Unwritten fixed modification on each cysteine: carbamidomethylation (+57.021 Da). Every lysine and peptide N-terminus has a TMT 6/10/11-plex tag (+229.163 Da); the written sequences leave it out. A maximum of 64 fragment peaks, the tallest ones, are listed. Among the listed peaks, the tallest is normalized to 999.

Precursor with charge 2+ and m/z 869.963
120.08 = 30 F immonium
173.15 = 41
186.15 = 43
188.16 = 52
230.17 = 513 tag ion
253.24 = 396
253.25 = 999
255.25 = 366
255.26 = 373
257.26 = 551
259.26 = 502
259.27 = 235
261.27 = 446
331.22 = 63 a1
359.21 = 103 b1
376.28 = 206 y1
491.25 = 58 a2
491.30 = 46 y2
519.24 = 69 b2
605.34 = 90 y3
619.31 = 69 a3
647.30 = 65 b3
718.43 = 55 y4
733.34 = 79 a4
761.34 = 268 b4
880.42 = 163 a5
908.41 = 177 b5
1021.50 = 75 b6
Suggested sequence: ECQNFIINDK
Probability correct: 0.99
Other candidates: none
Molecular formula: C70[13C]8H125N17[15N]2O23S
Calculated mass: 1737.9126 Da
Bond coverage: 9 of 9
Taxon: Mytilus galloprovincialis
Specificity: one end was not made by the enzyme
Order not fixed by the main ion series: none

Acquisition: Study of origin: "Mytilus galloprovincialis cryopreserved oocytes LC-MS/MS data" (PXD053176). Sample species: Mytilus galloprovincialis. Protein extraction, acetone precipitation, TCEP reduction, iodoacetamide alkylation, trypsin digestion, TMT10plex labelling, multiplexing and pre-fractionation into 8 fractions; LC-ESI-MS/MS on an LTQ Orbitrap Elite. Proteins were cut into peptides with trypsin. Spectrometer: LTQ Orbitrap Elite.